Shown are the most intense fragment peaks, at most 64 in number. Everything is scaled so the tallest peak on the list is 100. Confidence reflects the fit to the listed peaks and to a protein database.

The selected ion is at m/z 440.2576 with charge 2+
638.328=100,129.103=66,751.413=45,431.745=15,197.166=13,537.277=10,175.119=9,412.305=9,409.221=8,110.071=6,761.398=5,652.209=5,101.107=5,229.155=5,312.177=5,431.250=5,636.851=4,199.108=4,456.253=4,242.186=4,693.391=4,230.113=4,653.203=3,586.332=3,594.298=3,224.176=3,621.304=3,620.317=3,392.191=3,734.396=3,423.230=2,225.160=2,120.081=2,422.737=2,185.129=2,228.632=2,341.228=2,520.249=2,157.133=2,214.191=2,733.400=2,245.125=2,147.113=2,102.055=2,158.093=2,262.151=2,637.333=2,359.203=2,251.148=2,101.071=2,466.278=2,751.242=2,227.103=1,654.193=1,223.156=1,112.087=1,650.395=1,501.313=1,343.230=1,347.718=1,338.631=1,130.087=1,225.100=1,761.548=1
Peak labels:
175.119  y1
262.151  y2
409.221  y3
537.277  y4
638.328  y5
751.413  y6
242.186  b2
343.230  b3
158.093  y1-NH3
245.125  y2-NH3
392.191  y3-NH3
520.249  y4-NH3
620.317  y5-H2O
621.304  y5-NH3
733.400  y6-H2O
224.176  b2-H2O
225.160  b2-NH3
101.107  a1
214.191  a2
431.250  parent-H2O++
431.745  parent-NH3++
230.113  int TQ
101.071  imm. Q
112.087  imm. R-NH3
120.081  imm. F
Match: KITQFSR (0.99)
PTMs: none | Elemental formula: C39H66N12O11 | Matched intensity: 57% | Backbone bonds with an ion: 6 of 6 | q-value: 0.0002

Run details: The specimen is from Desulfofundulus sp. TPOSR. Recorded for this sample: strain: TPOSR (DSM 110707); genome: GCF_011393055.1; material: cells; treatment: lactate (20 mM) as electron donor; time: mid-exponential phase. Proteolysis: trypsin. Spectra were acquired by HCD fragmentation; the instrument was Orbitrap Exploris 480.